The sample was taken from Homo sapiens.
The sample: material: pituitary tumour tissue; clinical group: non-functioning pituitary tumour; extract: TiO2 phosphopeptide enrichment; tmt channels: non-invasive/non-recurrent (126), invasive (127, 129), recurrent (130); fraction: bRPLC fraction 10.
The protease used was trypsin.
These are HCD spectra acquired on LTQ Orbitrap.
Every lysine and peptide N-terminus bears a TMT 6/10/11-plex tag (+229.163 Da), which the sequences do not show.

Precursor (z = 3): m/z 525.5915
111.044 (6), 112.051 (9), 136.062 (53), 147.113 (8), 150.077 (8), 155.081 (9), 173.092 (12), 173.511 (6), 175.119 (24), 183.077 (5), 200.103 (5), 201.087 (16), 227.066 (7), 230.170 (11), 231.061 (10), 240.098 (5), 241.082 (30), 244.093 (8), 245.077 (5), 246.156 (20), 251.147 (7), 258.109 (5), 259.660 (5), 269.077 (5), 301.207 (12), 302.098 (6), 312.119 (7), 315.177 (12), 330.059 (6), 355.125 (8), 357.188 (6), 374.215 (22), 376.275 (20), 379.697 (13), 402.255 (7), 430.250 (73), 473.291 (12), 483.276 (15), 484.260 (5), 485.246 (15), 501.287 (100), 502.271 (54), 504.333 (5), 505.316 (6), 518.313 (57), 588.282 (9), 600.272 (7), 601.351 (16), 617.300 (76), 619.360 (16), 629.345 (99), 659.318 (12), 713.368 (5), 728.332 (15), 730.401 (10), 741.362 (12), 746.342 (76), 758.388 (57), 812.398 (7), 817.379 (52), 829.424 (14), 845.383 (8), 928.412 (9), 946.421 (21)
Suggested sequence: AEAQEAEDQQAR (prob. 0.99)
Mods: only the fixed ones
Monoisotopic mass: 1573.7535 Da
Mass error: -0.5 ppm
Share of listed intensity explained: 72%
Bond coverage: 11 of 11
Protein's organism: Homo sapiens
Matched peaks:
  175.119 y1
  246.156 y2
  374.215 y3
  502.271 y4
  617.300 y5
  746.342 y6
  817.379 y7
  946.421 y8
  301.207 b1
  430.250 b2
  501.287 b3
  629.345 b4
  758.388 b5
  829.424 b6
  357.188 y3-NH3
  484.260 y4-H2O
  485.246 y4-NH3
  600.272 y5-NH3
  728.332 y6-H2O
  928.412 y8-H2O
  483.276 b3-H2O
  741.362 b5-NH3
  812.398 b6-NH3
  402.255 a2
  473.291 a3
  601.351 a4
  173.092 internal-EA-CO
  183.077 internal-EA-H2O
  200.103 internal-AQ
  201.087 internal-EA
  227.066 internal-ED-H2O
  240.098 internal-QE-H2O
  244.093 internal-DQ
  245.077 internal-ED
  258.109 internal-QE
  230.170 whole tag